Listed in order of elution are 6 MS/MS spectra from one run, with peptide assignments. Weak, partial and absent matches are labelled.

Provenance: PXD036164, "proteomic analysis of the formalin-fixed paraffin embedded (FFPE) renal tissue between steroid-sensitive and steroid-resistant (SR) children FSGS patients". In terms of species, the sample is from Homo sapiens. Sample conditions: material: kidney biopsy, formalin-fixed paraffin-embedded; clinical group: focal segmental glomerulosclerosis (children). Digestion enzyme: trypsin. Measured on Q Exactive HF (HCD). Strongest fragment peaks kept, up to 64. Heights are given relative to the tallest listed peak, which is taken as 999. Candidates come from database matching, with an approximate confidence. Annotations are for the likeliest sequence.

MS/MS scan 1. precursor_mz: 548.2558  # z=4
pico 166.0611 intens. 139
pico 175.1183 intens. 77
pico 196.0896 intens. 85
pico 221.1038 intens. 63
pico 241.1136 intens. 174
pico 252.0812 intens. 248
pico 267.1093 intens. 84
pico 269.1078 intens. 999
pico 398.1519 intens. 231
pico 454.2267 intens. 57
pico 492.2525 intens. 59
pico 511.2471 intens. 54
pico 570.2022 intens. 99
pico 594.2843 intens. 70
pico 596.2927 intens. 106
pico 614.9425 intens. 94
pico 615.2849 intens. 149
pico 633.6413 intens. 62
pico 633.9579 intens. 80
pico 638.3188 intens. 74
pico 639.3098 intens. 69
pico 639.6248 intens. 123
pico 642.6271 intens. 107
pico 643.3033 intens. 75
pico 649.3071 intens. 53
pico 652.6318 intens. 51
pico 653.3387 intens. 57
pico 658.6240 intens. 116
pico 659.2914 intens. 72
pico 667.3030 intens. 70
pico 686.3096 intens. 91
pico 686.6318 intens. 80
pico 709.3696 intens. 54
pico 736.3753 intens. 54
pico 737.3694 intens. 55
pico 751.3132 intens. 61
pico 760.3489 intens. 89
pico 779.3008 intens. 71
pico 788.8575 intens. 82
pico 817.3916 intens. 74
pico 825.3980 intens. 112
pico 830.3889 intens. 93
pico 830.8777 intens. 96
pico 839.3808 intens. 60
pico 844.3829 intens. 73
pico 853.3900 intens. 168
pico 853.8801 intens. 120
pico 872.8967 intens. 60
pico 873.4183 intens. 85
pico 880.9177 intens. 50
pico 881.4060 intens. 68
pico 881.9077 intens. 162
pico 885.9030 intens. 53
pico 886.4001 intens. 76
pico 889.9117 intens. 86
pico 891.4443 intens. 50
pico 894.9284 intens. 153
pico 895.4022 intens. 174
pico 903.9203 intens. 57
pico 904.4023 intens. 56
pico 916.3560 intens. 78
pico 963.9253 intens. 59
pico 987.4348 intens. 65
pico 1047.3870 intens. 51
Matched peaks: b(2) = 269.1078; b(3) = 398.1519; a(2) = 241.1136; b(18)+++ = 639.6248; b(19)+++ = 658.6240; b(5) = 570.2022; b(17)-NH3++ isotope = 886.4001; b(19)++ = 987.4348; y(15)-H2O++ = 737.3694; b(17)-NH3++ = 885.9030; b(10) = 1047.3870
Leading candidate: MHEGDEGPGHHHK[Methyl]PGLGEGTP, probability 0.20 or MHEGDEGPGHHHKPGLGE[Methyl]GTP, probability 0.05
Too few site-determining ions to place the modification firmly.

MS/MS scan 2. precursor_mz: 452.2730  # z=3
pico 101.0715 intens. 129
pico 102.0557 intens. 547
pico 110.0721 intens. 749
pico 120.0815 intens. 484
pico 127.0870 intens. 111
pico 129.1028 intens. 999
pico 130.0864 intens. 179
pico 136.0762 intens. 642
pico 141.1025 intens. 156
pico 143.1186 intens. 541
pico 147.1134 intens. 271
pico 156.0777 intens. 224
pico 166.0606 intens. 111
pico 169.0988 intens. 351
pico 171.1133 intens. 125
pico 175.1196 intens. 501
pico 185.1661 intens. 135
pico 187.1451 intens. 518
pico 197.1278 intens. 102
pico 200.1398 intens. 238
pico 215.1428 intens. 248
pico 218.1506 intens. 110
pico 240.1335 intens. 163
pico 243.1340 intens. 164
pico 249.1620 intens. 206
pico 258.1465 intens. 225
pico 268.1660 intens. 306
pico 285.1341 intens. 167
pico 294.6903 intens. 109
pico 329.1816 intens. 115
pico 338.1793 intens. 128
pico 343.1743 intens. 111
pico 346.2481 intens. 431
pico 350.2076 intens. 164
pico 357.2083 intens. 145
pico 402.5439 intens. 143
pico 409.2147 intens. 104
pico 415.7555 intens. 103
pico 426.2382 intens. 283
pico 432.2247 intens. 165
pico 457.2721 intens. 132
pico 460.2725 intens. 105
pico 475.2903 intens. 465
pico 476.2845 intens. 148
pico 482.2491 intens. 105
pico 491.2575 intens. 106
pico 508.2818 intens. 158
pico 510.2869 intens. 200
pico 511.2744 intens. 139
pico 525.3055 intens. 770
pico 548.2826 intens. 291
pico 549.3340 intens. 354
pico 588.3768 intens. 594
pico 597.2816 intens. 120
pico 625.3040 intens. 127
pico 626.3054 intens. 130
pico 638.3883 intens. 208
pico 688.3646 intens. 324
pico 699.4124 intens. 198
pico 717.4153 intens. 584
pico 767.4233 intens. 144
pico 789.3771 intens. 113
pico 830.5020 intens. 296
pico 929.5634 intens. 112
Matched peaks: y(1)-H2O = 129.1028; b(5) = 525.3055; y(5) = 588.3768; y(6) = 717.4153; immonium E = 102.0557; y(4) = 475.2903; y(3) = 346.2481; y(10)++ = 549.3340; b(3)-H2O++ = 169.0988; int(PAV) = 268.1660; y(7) = 830.5020; b(4) = 426.2382; y(1) = 147.1134; b(2) = 258.1465; b(6) = 638.3883; y(6)-H2O = 699.4124; y(1)-NH3 = 130.0864; y(6)-H2O++ = 350.2076; b(2)-H2O = 240.1335; b(5)-NH3 = 508.2818; b(7) = 767.4233; y(4)-H2O = 457.2721; int(EGK[Methyl]) = 329.1816; y(8) = 929.5634; y(5)++ = 294.6903; b(4)-NH3 = 409.2147; y(7)++ = 415.7555
Leading candidate: KEPAVLELEGK[Methyl]K, probability 0.85
Precursor mass error: +7.7 ppm
Matched intensity: 50%
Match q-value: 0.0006

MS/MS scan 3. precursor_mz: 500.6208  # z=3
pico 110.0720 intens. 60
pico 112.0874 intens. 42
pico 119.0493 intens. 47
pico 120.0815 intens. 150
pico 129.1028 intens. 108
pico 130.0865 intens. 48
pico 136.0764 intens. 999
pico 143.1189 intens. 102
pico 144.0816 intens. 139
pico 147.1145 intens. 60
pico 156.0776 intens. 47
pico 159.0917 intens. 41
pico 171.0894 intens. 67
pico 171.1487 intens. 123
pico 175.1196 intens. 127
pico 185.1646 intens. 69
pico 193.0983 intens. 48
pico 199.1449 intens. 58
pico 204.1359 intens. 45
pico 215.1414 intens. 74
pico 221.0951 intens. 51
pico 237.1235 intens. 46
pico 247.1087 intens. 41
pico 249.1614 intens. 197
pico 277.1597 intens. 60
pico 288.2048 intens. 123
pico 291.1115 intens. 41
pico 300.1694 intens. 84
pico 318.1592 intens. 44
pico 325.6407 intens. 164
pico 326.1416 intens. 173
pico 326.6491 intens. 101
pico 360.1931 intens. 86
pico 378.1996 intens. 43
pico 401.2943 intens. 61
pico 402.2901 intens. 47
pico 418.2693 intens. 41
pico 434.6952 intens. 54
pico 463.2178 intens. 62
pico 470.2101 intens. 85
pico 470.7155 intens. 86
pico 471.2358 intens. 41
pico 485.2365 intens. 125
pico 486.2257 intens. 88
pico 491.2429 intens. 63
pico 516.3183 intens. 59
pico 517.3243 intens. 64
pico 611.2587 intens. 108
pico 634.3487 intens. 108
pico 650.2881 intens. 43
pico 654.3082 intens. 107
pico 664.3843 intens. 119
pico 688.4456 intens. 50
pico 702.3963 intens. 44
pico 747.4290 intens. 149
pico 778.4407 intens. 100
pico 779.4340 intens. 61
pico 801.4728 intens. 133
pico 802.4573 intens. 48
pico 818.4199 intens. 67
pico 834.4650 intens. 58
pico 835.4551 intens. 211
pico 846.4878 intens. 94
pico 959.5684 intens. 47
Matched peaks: immonium Y = 136.0764; a(2) = 249.1614; y(6) = 747.4290; y(5) = 634.3487; y(1)-H2O = 129.1028; y(7) = 846.4878; y(1) = 147.1145; b(2) = 277.1597; y(1)-NH3 = 130.0865; y(8) = 959.5684; y(3) = 418.2693
Leading candidate: YLYTLVITDK[Methyl]EK, probability 0.55 or YLYTLVITDKE[Methyl]K, probability 0.15
Too few site-determining ions to place the modification firmly.

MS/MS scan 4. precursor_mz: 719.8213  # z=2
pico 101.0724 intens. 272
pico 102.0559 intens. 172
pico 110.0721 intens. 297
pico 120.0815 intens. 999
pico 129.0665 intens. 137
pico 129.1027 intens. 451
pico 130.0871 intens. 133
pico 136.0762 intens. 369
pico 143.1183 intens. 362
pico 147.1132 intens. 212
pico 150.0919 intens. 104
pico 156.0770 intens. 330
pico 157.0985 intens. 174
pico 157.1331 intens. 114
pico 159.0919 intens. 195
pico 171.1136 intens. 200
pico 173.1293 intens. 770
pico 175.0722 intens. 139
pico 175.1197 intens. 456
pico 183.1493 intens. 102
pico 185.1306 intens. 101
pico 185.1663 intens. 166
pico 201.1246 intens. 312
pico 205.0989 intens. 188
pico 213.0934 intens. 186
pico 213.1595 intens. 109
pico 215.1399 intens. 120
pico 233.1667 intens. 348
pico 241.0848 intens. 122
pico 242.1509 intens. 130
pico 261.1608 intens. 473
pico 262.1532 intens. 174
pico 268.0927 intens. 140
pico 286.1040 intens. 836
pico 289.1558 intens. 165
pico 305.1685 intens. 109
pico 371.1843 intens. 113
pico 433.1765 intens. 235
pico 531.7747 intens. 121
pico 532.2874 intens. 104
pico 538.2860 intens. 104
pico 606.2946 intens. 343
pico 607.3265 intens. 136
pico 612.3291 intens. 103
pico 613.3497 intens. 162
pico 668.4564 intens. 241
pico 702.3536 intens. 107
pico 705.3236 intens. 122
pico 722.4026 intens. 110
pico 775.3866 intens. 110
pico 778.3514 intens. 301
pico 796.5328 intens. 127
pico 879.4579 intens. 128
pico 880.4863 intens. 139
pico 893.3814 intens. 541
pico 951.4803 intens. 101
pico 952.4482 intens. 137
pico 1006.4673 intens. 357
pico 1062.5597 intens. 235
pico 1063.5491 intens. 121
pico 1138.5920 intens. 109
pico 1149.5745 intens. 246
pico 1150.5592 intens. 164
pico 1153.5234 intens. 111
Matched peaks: immonium F = 120.0815; b(2) = 286.1040; y(8) = 893.3814; y(1) = 175.1197; y(9) = 1006.4673; y(5) = 606.2946; y(7) = 778.3514; immonium Q = 101.0724; b(3) = 433.1765; immonium W = 159.0919; y(2) = 262.1532; immonium E = 102.0559; b(2)-H2O = 268.0927; y(10) = 1153.5234
Leading candidate: [Formyl]-EQFLDGDGWTSR, probability 0.85
Precursor mass error: +8.3 ppm
Matched intensity: 35%
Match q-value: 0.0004

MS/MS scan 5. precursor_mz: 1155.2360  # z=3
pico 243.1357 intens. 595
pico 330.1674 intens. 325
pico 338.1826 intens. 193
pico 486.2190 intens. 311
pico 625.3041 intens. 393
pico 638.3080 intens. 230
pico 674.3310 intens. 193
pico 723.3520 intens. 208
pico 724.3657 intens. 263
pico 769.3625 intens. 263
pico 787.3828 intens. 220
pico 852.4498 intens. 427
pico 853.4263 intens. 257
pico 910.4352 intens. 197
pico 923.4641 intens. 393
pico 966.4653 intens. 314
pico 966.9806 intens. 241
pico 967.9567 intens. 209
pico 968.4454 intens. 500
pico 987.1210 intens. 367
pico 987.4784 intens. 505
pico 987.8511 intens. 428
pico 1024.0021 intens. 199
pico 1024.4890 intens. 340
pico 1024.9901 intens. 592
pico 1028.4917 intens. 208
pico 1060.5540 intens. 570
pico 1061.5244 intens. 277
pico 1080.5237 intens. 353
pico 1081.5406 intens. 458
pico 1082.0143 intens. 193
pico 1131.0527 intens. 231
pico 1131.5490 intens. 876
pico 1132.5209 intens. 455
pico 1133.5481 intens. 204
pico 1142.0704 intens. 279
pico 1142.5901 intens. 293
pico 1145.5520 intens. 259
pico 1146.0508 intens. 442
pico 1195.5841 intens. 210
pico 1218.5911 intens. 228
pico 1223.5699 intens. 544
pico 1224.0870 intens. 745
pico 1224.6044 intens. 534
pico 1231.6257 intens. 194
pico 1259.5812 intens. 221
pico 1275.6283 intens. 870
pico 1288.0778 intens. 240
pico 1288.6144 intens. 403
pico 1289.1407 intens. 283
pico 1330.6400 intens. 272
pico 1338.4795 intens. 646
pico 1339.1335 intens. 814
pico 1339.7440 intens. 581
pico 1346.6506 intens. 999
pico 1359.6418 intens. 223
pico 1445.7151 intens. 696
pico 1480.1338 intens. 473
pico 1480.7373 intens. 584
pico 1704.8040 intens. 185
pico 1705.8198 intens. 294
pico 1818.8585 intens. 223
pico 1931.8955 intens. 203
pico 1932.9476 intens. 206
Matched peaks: y(12) = 1346.6506; y(9) = 1131.5490; y(11) = 1275.6283; y(24)++ = 1339.1335; y(22)++ = 1224.0870; y(13) = 1445.7151; b(2) = 243.1357; y(18)++ isotope = 1024.9901; y(27)++ = 1480.7373; y(6) = 852.4498; y(23)++ = 1288.6144; y(4) = 625.3041; y(7) = 923.4641; y(18)++ = 1024.4890; b(3) = 330.1674; b(5)-H2O = 486.2190; y(15) isotope = 1705.8198; y(24)-NH3++ = 1330.6400; b(8)-H2O = 769.3625; y(5) = 724.3657; y(17)++ = 966.9806; y(11)++ = 638.3080; y(10) = 1218.5911; b(8) = 787.3828; y(21)++ = 1195.5841; y(17) = 1932.9476; y(16)++ = 910.4352; y(2) = 338.1826; y(15) = 1704.8040
Leading candidate: IESSSPSVTEGQTLDLN[Deamidated]C[Carbamidomethyl]VVAGSAHAQVTWYR, probability 0.90
Precursor mass error: +14.4 ppm
Matched intensity: 51%
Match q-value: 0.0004

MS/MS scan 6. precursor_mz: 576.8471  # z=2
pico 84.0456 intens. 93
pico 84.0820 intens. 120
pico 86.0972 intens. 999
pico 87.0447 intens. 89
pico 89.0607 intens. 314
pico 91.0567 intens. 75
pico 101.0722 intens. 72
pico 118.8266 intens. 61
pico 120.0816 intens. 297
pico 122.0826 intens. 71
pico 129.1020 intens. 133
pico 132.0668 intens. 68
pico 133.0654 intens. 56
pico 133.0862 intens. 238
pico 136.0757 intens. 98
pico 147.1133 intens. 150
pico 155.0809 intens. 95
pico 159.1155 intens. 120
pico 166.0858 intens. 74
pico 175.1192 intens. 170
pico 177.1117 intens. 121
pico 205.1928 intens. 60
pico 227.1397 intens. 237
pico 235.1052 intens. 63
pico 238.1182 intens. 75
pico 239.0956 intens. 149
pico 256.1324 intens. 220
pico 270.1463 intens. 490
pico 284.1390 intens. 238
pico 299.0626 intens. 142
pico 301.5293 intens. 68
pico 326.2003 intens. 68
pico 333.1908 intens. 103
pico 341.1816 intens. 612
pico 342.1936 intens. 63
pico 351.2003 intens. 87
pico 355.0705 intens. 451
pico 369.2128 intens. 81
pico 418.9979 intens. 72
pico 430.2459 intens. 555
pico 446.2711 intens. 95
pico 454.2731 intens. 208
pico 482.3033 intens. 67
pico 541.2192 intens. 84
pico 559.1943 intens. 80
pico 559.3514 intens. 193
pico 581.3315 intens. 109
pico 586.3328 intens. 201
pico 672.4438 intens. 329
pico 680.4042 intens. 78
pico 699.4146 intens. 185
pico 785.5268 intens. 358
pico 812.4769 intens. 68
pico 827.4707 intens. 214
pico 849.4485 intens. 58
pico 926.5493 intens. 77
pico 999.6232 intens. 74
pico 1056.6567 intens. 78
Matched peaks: immonium L/I = 86.0972; b(3) = 341.1816; y(3) = 430.2459; b(2) = 270.1463; b(4) = 454.2731; y(5) = 586.3328; y(6) = 699.4146; y(1) = 147.1133; y(1)-H2O = 129.1020; immonium K-NH3 = 84.0820; y(2) = 333.1908; immonium Q-NH3 = 84.0456; immonium Q = 101.0722
Leading candidate: [Formyl]-LQAILGVPWK, probability 0.90
Precursor mass error: +8.1 ppm
Matched intensity: 40%
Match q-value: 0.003